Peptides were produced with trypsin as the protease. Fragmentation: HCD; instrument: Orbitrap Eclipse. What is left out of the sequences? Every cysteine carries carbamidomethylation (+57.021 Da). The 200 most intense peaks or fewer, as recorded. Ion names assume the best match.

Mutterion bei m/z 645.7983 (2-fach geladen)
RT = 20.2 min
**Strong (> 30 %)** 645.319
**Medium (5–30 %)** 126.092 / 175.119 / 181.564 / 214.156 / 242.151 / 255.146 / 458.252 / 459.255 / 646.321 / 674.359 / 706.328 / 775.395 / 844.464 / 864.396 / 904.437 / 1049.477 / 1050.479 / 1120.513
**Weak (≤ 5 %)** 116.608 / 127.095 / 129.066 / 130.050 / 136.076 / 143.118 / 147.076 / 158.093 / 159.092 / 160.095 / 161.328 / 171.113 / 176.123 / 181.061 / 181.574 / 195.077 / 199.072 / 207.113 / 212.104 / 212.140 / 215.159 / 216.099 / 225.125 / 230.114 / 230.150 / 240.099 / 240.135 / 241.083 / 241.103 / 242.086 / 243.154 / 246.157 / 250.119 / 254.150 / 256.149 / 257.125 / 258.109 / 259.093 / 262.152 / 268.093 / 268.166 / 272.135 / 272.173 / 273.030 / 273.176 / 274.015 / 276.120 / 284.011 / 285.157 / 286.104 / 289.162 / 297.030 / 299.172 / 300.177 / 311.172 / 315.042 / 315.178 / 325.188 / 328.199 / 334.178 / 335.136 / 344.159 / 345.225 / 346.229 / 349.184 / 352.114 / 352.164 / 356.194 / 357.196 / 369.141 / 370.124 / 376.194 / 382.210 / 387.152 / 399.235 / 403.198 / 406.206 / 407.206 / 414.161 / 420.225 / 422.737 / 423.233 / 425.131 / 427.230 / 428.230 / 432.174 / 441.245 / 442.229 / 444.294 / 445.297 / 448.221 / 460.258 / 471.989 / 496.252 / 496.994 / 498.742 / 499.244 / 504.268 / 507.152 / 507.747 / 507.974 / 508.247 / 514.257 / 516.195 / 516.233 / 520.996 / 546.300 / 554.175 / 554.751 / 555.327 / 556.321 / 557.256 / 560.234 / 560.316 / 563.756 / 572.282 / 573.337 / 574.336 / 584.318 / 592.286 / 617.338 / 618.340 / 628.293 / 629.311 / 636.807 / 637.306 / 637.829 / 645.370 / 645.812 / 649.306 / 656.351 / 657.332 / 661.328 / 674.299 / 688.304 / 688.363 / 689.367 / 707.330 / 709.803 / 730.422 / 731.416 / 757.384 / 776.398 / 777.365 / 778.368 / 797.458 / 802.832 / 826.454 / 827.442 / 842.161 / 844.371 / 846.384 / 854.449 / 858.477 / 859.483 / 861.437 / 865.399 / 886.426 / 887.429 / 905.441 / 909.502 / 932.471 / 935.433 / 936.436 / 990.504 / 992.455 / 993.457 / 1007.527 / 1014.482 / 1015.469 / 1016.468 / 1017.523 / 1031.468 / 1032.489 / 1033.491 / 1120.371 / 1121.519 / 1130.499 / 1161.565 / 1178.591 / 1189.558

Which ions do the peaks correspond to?
126.092 is immonium K(ac)-NH3 | 127.095 is immonium K(ac)-NH3 isotope | 130.050 is b1 | 143.118 is immonium K(ac) | 158.093 is y1-NH3 | 175.119 is y1 | 176.123 is y1 isotope | 241.083 is b2-H2O | 242.086 is b2-H2O isotope | 259.093 is b2 | 328.199 is y2-NH3 | 345.225 is y2 | 346.229 is y2 isotope | 369.141 is b3-H2O | 370.124 is b3-NH3 | 387.152 is b3 | 444.294 is y3 | 445.297 is y3 isotope | 507.747 is y8-H2O++ | 508.247 is y8-H2O++ isotope | 516.195 is b4 | 555.327 is y4-H2O | 573.337 is y4 | 574.336 is y4 isotope | 688.363 is y5 | 689.367 is y5 isotope | 757.384 is y6-H2O | 775.395 is y6 | 776.398 is y6 isotope | 886.426 is y7-H2O | 887.429 is y7-H2O isotope | 904.437 is y7 | 905.441 is y7 isotope | 1014.482 is y8-H2O | 1015.469 is y8-NH3 | 1016.468 is y8-NH3 isotope | 1032.489 is y8 | 1033.491 is y8 isotope

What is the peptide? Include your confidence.
  [Acetyl]-SEQESDEVK[Acetyl]R (0.99)

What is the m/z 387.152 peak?
The peak at m/z 387.152 is the ion b3, which here means the first 3 residues (SEQ), charge 1+.

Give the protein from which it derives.
Binder of USO1 and GRH1 protein 1 (BUG1, Q12191), residues 2 to 11.

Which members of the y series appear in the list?
y1, y2, y3, y4, y5, y6, y7 and y8.